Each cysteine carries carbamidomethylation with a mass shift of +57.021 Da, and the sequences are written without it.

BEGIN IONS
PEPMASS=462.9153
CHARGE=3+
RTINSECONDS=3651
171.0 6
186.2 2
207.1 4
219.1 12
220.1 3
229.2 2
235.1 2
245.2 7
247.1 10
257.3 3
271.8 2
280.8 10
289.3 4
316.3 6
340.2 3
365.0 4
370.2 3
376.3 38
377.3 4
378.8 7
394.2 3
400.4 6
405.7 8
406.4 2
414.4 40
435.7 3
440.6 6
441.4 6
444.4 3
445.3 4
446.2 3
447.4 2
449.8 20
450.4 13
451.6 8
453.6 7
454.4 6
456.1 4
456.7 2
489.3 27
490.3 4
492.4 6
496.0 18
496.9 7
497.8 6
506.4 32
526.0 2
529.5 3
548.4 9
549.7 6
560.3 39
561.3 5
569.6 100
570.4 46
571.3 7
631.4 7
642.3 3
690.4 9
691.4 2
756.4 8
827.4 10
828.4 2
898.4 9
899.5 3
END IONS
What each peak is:
  289.3 y2
  376.3 y3
  489.3 y4
  245.2 y4^2+
  560.3 y5
  280.8 y5^2+
  631.4 y6
  316.3 y6^2+
  186.2 b2
  756.4 b7
  378.8 b7^2+
  827.4 b8
  414.4 b8^2+
  898.4 b9
  449.8 b9^2+
  506.4 b10^2+
  405.7 b8-NH3^2+ or b8-H2O^2+
  377.3 y3 iso1
  490.3 y4 iso1
  561.3 y5 iso1
  828.4 b8 iso1
  899.5 b9 iso1
Proposed peptide: GKIDDNLAAISNR
Assignment confidence: almost certain, 99%
Modified residues: none; Monoisotopic mass: 1385.7263 Da; Cleavages seen: 6 of 12; Measured neutral mass: 1385.724 Da

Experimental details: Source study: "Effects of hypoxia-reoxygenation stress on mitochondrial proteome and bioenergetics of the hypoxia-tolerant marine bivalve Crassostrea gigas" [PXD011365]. Origin (species): Magallana gigas. Experimental condition: material: gill mitochondria; extract: phosphoprotein-enriched mitochondrial proteins. enzyme=trypsin. Peptides were fragmented with CID. Fragment m/z values are accurate only to about 0.5.